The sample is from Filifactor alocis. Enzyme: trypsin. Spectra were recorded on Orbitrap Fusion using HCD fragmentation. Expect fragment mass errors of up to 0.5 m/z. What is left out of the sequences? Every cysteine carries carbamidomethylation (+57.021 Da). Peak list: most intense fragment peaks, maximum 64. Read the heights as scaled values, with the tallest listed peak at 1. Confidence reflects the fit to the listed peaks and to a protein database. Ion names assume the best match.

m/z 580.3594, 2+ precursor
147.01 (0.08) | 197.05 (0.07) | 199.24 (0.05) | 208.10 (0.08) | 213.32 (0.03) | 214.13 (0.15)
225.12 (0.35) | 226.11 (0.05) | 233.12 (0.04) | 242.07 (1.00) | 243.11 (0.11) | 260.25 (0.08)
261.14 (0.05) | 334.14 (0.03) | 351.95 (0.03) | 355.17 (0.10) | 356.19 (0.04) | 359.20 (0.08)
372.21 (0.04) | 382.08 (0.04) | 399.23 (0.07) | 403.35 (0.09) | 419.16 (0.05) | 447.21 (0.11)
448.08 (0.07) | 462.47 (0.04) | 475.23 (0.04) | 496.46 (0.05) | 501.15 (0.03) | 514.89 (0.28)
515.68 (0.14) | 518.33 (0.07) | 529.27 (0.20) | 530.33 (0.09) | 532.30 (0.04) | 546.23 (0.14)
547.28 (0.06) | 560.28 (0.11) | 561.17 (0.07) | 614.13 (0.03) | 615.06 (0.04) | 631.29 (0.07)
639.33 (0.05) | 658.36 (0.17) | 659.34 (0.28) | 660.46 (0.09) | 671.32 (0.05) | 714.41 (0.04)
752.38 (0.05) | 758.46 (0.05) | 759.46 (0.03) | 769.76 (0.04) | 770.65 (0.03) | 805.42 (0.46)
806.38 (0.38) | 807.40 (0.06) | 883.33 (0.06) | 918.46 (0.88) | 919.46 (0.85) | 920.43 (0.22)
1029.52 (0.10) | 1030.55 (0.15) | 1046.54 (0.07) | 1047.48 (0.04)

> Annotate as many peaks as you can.
147.01 is y1+; 214.13 is a2+; 225.12 is b2-NH3+; 242.07 is b2+; 260.25 is y2+; 355.17 is b3+; 359.20 is y3+; 403.35 is y7++; 514.89 is y9-H2O++; 529.27 is y5+; 530.33 is y5+ M+1; 631.29 is b5+; 658.36 is y6+; 671.32 is b6-NH3+; 805.42 is y7+; 918.46 is y8+; 1029.52 is y9-NH3+; 1046.54 is y9+; 1047.48 is y9+ M+1

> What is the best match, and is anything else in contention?
IQIFEGLVIK (confidence 99%)